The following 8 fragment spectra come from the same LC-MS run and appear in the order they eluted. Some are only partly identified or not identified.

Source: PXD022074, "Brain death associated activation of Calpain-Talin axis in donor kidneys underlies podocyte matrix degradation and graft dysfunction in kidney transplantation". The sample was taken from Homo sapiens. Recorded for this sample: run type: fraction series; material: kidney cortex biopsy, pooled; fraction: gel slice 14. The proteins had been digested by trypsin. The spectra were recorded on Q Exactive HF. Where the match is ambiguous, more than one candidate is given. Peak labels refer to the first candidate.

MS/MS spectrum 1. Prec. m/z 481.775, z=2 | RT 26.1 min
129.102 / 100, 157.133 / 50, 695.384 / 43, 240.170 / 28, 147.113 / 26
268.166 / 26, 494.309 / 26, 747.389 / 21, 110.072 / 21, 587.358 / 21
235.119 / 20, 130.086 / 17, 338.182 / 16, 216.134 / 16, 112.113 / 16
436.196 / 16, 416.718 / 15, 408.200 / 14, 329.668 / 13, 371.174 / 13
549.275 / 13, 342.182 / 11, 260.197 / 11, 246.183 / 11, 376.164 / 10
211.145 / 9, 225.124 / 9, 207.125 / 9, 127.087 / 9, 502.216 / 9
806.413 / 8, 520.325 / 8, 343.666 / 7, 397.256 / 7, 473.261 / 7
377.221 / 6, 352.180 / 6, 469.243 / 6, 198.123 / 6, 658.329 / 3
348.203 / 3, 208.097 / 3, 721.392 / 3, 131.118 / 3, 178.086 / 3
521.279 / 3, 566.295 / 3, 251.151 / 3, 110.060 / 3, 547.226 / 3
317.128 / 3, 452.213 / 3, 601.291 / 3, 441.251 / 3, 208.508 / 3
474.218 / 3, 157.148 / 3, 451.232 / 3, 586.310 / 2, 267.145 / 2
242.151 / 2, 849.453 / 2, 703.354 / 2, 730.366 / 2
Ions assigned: [(147.113, "y1"), (260.197, "y2"), (397.256, "y3"), (494.309, "y4"), (695.384, "y6"), (268.166, "b2"), (469.243, "b4"), (566.295, "b5"), (703.354, "b6"), (352.180, "b6²⁺"), (129.102, "y1-H2O"), (130.086, "y1-NH3"), (806.413, "y7-NH3"), (451.232, "b4-H2O"), (452.213, "b4-NH3"), (343.666, "b6-NH3²⁺"), (112.113, "a1"), (240.170, "a2"), (473.261, "precursor-NH3²⁺"), (348.203, "internal PHL"), (436.196, "internal SNPH"), (110.072, "imm H")]
Assignment: (+26.02)-LQSNPHLK [90%]

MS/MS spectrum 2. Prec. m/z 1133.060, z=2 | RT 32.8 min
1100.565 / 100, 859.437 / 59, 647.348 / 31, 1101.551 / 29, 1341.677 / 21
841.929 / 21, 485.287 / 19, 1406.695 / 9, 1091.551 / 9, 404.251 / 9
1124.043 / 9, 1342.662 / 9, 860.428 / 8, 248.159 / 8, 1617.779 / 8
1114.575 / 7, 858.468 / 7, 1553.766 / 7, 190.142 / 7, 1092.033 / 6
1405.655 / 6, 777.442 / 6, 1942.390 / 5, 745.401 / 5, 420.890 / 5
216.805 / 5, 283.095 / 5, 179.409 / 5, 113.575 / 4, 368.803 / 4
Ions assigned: [(248.159, "y2"), (404.251, "y4"), (647.348, "y6"), (1405.655, "y13"), (485.287, "b5"), (745.401, "b7"), (859.437, "b8"), (1617.779, "b15"), (1341.677, "y13-CH4SO"), (1553.766, "b15-CH4SO"), (1100.565, "precursor-CH4SO²⁺"), (1124.043, "precursor-NH3²⁺")]
Assignment: IASGRPYNPSM(+15.99)SKPDGWGVTK picked at isotope +1 [75%] / IASGRPYN(+0.98)PSM(+15.99)SKPDGWGVTK [10%] / another sequence or form [15%]
The extra dalton could be deamidation or an isotope peak.

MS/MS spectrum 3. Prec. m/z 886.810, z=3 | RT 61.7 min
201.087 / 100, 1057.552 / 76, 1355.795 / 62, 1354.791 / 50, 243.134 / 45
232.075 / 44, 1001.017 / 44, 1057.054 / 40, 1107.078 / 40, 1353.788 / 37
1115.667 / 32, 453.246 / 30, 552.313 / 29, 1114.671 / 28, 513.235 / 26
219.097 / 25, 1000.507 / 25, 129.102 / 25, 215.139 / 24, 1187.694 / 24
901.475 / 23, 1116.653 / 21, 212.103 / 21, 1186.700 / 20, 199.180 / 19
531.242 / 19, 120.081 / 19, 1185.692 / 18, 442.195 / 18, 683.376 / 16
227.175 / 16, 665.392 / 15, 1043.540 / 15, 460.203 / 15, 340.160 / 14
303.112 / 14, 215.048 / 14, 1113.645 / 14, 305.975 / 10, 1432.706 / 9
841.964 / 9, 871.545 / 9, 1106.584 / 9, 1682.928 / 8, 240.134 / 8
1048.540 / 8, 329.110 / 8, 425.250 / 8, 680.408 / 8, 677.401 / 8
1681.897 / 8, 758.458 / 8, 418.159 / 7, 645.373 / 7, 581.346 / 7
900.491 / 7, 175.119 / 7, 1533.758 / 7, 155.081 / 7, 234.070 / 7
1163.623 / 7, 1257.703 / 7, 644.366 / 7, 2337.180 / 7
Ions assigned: [(219.097, "y2"), (460.203, "b5"), (531.242, "b6"), (1432.706, "b14"), (1533.758, "b15"), (1001.017, "b21²⁺"), (1057.552, "b22²⁺"), (1107.078, "b23²⁺"), (1163.623, "b24²⁺"), (201.087, "y2-H2O"), (329.110, "b4-H2O"), (442.195, "b5-H2O"), (513.235, "b6-H2O"), (1048.540, "b22-H2O²⁺"), (212.103, "internal PGG"), (340.160, "internal PGGGA"), (453.246, "internal PGGGAL"), (120.081, "imm F")]
Assignment: SDGSLAPEKQ(+0.98)SLFATKPGGGALVLLEA picked at isotope +1 [80%] / SDGSLAPEKQSLFATKPGGGALVLLEA picked at isotope +2 [5%]
The extra dalton could be deamidation or an isotope peak.

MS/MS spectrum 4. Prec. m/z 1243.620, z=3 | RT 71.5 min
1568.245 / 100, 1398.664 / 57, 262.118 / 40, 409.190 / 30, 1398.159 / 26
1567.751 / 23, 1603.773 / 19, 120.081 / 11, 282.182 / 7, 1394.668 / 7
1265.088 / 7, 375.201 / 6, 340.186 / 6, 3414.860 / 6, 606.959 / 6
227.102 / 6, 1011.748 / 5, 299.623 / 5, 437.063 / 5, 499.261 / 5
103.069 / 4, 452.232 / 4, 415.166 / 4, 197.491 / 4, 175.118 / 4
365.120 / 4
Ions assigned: [(175.118, "y1"), (1398.159, "y27²⁺"), (1567.751, "y30²⁺"), (262.118, "b2"), (409.190, "b3"), (282.182, "internal LAP"), (340.186, "internal PEL"), (375.201, "internal NFL"), (120.081, "imm F"), (1398.664, "y27²⁺ isotope"), (1568.245, "y30²⁺ isotope")]
Assignment: FNFLAPELPAVSEFSTSETMGHSADRLAAAFAVSR picked at isotope +2 [60%] / another sequence or form [40%]

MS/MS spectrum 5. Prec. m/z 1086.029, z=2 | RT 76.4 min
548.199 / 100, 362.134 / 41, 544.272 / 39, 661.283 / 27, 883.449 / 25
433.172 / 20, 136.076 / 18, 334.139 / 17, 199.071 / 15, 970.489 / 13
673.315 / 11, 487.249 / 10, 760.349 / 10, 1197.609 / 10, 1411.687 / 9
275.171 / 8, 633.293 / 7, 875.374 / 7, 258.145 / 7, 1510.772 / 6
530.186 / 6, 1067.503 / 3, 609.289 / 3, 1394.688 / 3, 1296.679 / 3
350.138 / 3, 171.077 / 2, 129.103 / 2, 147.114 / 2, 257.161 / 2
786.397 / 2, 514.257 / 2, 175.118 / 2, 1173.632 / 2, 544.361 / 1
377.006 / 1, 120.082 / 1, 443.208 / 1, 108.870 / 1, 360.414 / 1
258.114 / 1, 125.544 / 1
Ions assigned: [(147.114, "y1"), (275.171, "y2"), (487.249, "y4"), (544.272, "y5"), (673.315, "y6"), (786.397, "y7"), (883.449, "y8"), (970.489, "y9"), (1197.609, "y11"), (1296.679, "y12"), (1510.772, "y14"), (199.071, "b2"), (362.134, "b3"), (433.172, "b4"), (548.199, "b5"), (661.283, "b6"), (760.349, "b7"), (875.374, "b8"), (129.103, "y1-H2O"), (257.161, "y2-H2O"), (258.145, "y2-NH3"), (1067.503, "y10-NH3"), (1394.688, "y13-NH3"), (530.186, "b5-H2O"), (171.077, "a2"), (334.139, "a3"), (609.289, "internal PLEGPD"), (136.076, "imm Y")]
Assignment: (+26.02)-DGYADIVDVLNSPLEGPDQK [90%]

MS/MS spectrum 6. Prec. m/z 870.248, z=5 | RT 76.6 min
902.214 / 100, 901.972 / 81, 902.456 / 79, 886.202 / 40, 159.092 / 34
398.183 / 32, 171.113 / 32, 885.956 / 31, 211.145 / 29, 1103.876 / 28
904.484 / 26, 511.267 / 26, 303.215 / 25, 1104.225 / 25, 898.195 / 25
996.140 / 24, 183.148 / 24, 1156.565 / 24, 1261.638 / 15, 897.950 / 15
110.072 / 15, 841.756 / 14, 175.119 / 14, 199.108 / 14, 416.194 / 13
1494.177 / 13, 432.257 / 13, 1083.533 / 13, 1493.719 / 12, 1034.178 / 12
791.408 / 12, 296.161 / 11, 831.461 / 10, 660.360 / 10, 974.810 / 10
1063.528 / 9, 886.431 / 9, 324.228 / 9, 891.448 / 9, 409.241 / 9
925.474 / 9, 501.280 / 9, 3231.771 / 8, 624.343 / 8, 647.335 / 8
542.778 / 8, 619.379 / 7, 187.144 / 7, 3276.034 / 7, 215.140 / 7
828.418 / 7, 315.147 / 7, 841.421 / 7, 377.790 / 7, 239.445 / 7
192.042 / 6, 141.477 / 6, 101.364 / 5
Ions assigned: [(175.119, "y1"), (303.215, "y2"), (432.257, "y3"), (660.360, "y5"), (791.408, "y6"), (904.484, "y7"), (1063.528, "y17²⁺"), (1156.565, "y18²⁺"), (1261.638, "y20²⁺"), (841.421, "y20³⁺"), (1493.719, "y24²⁺"), (996.140, "y24³⁺"), (1103.876, "y27³⁺"), (315.147, "b3"), (416.194, "b4"), (901.972, "y14-H2O²⁺"), (902.456, "y14-NH3²⁺"), (398.183, "b4-H2O"), (511.267, "b5-H2O"), (624.343, "b6-H2O"), (171.113, "internal TP-CO"), (183.148, "internal PI-CO"), (187.144, "internal TI-CO"), (199.108, "internal TP"), (211.145, "internal PI"), (215.140, "internal TI"), (296.161, "internal TPP"), (324.228, "internal PII"), (409.241, "internal ITPP"), (619.379, "internal PPTPII"), (110.072, "imm H"), (159.092, "imm W"), (841.756, "y20³⁺ isotope")]
Assignment: AGWTIITPPTPIIPDDHPLWMSSK(+42.01)WLSM(+15.99)NVLMLDEKR [25%] / AGWTIITPPTPIIPDDHPLWM(+15.99)SSK(+42.01)WLSMNVLMLDEKR [5%] / another sequence or form [70%]
Same sequence; the site is what is uncertain.

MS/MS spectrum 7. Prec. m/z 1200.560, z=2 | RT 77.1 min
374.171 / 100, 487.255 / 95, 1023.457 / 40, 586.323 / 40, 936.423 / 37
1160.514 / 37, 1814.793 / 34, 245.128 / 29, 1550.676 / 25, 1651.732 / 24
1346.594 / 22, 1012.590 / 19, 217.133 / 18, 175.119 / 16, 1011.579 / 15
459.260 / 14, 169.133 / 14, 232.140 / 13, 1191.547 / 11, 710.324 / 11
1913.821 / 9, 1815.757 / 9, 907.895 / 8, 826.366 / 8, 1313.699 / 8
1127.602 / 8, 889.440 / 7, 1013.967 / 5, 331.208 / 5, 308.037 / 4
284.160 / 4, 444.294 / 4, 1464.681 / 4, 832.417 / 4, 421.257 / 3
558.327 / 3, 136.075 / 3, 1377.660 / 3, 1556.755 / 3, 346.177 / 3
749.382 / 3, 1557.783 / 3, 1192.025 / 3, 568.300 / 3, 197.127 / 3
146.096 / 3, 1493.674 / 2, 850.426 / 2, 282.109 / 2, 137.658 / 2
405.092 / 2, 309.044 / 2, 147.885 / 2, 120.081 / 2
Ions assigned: [(175.119, "y1"), (421.257, "y3"), (710.324, "y5"), (936.423, "y7"), (1023.457, "y8"), (1160.514, "y9"), (1346.594, "y10"), (1493.674, "y11"), (1550.676, "y12"), (1651.732, "y13"), (826.366, "y13²⁺"), (1814.793, "y14"), (907.895, "y14²⁺"), (1013.967, "y16²⁺"), (245.128, "b2"), (374.171, "b3"), (487.255, "b4"), (586.323, "b5"), (749.382, "b6"), (850.426, "b7"), (1377.660, "b11"), (1464.681, "b12"), (832.417, "b7-H2O"), (889.440, "b8-H2O"), (146.096, "a1"), (217.133, "a2"), (346.177, "a3"), (459.260, "a4"), (558.327, "a5"), (1191.547, "precursor-H2O²⁺"), (120.081, "imm F"), (136.075, "imm Y")]
Assignment: (+26.02)-FAELVYTGFWHSPEC(+57.02)EFVR [90%]

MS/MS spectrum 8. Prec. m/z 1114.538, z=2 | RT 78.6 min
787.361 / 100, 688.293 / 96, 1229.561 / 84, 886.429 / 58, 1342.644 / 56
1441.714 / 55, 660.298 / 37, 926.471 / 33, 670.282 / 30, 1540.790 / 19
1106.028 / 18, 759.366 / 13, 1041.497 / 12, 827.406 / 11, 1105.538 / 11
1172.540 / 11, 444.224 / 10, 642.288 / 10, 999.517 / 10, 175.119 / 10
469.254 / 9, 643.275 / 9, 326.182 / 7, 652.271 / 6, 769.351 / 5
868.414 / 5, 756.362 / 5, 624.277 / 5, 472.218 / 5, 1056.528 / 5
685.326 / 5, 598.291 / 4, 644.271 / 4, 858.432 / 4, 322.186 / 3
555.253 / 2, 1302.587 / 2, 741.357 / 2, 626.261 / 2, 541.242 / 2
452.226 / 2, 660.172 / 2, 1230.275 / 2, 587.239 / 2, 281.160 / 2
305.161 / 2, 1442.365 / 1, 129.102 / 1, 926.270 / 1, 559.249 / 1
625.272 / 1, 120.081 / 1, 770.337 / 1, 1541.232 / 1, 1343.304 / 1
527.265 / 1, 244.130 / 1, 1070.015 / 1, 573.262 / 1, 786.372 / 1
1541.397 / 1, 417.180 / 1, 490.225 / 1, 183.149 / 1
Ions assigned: [(175.119, "y1"), (322.186, "y2"), (1229.561, "y11"), (1342.644, "y12"), (1441.714, "y13"), (787.361, "b8"), (886.429, "b9"), (999.517, "b10"), (305.161, "y2-NH3"), (769.351, "b8-H2O"), (770.337, "b8-NH3"), (868.414, "b9-H2O"), (759.366, "a8"), (858.432, "a9"), (1105.538, "precursor-H2O²⁺"), (1106.028, "precursor-NH3²⁺"), (120.081, "imm F")]
Assignment: LEGGVAYN(-17.03)VIPATMSASFDFR [35%] / another sequence or form [65%]